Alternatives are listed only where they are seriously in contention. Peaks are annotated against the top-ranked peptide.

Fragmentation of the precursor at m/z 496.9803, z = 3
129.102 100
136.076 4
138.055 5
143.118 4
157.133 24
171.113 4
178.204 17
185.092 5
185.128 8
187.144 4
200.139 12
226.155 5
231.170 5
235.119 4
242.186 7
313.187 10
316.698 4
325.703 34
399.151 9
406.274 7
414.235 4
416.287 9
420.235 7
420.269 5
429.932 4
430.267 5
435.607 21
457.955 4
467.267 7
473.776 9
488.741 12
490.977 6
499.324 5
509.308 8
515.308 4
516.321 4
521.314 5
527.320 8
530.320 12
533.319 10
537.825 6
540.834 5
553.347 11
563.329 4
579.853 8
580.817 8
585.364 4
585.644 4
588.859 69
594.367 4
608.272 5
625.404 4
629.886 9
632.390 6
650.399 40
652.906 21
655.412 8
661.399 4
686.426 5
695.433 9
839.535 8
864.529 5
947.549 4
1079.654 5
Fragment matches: 157.133 is a2+ | 185.092 is int. PS | 185.128 is b2+ | 226.155 is int. KP | 231.170 is y2+ | 235.119 is int. PH | 242.186 is int. LK | 313.187 is int. KPS | 325.703 is y6++ | 414.235 is int. PSKT | 416.287 is y4+ | 420.235 is int. PHGK | 420.269 is b8++ | 430.267 is int. SKTI | 435.607 is y12+++ | 490.977 is p-H2O+++ | 527.320 is int. PSKTI | 533.319 is int. PHGKL | 553.347 is y5+ | 579.853 is y11-H2O++ | 588.859 is y11++ | 625.404 is b6+ | 629.886 is b12++ | 650.399 is y6+ | 652.906 is y12++ | 686.426 is b13++ | 839.535 is b8+ | 864.529 is y8+ | 1079.654 is y10+
Call: ALKPSKTIPHGKLV
Confidence: firm
Mods: none | Formula: C69H121N19O17 | Calculated monoisotopic mass: 1487.9188 Da | Precursor error: +0.2 ppm | Explained intensity: 54% | Neutral mass: 1487.919 Da

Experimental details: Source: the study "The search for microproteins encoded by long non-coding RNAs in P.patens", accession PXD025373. The sample comes from Physcomitrium patens. Peptidomic mass spectrometry of the moss Physcomitrella patens was used to validate translation of small open reading frames predicted in long non-coding RNAs. Sample details: material: gametophore; extract: endogenous peptides. No protease step here; the peptides were measured undigested. Fragmentation was carried out by HCD, with Q Exactive HF as the instrument.